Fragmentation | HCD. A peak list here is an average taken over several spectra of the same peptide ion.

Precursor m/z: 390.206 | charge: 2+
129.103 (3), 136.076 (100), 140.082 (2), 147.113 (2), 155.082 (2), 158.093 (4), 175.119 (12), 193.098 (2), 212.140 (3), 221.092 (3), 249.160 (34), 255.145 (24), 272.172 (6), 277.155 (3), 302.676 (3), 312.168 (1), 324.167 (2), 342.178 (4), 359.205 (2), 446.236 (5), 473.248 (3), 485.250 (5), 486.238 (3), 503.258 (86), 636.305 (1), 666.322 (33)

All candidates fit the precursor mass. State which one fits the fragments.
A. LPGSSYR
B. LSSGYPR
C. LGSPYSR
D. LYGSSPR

D, peptide LYGSSPR. b and y ion matches: 2 for A, 3 for B, 2 for C and 7 for D.

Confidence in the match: 99%
Ions assigned:
Imm-Y	136.076
y1-NH3	158.093
y1	175.119
int(YG-CO)	193.098
int(YG)	221.092
a2	249.160
y2-NH3	255.145
y2	272.172
b2	277.155
y3-NH3	342.178
y3	359.205
y4	446.236
y5-H2O	485.250
y5	503.258
y6	666.322